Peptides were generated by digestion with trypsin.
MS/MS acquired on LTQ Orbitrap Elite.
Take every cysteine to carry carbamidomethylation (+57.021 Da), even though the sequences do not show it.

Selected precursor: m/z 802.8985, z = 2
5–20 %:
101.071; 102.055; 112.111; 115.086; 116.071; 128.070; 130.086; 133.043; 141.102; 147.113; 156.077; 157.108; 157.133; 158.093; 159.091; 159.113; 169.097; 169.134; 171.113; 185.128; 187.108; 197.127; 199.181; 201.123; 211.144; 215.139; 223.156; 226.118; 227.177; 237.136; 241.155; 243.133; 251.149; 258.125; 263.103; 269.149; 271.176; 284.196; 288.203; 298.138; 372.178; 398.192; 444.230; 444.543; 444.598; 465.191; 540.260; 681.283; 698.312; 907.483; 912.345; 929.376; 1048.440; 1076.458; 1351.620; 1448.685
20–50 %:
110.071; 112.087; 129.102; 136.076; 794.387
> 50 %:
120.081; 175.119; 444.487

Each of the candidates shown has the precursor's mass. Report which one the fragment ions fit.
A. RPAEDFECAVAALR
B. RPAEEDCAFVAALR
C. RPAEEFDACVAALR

Final answer: B, RPAEEDCAFVAALR.

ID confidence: confident, 99%
Assignments: 175.12 (y1) | 120.08 (imm F) | 794.39 (p-17^2+) | 112.09 (imm R-17) | 158.09 (y1-17) | 157.11 (y1-18) | 907.48 (y8) | 929.38 (b8) | 698.31 (b6) | 271.18 (y2-17) | 133.04 (imm C(cam)) | 1448.69 (y13) | 237.14 (b2-17) | 681.28 (b6-17) | 102.06 (imm E) | 1351.62 (y12) | 288.20 (y2) | 298.14 (int. PAE) | 465.19 (b8^2+) | 912.35 (b8-17)